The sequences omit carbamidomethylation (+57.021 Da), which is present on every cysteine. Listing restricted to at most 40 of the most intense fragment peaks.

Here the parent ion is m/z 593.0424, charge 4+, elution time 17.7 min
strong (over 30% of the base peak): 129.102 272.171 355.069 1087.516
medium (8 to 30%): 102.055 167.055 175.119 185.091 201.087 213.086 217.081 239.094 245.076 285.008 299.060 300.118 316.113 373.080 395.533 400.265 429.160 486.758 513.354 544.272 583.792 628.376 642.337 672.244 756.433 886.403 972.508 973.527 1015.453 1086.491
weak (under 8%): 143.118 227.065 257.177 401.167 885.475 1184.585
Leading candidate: LKGDVEEDEAVPDSEQDIKPR
Certainty: firm, 98%
Mass error: +0.5 ppm
Bonds covered: 13 of 20
Protein match: Transportin-2 (TNPO2, O14787)
Assignments:
- 175.119: y1+ +R
- 272.171: y2+ +P
- 400.265: y3+ +K
- 513.354: y4+ +I
- 257.177: y4++
- 628.376: y5+ +D
- 756.433: y6+ +Q
- 885.475: y7+ +E
- 972.508: y8+ +S
- 486.758: y8++
- 544.272: y9++ +D
- 1184.585: y10+ +P
- 395.533: y10+++
- 642.337: b6+
- 1015.453: b9+ +EDE
- 1086.491: b10+ +A
- 583.792: y10-H2O++
- 185.091: int(PD-CO)
- 201.087: int(EA)
- 213.086: int(PD)
- 217.081: int(SE)
- 227.065: int(ED-H2O)
- 245.076: int(ED)
- 300.118: int(PDS)
- 316.113: int(DEA)
- 401.167: int(GDVE)
- 429.160: int(PDSE)
- 672.244: int(PDSEQD)
- 102.055: immonium E

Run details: The sample derives from Homo sapiens. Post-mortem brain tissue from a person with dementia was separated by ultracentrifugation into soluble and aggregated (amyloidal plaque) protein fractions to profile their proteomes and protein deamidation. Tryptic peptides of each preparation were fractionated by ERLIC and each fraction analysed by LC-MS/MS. Sample details: run type: fraction series; material: post-mortem brain tissue; clinical group: dementia; fraction: ERLIC fraction 15. Frag. method: HCD.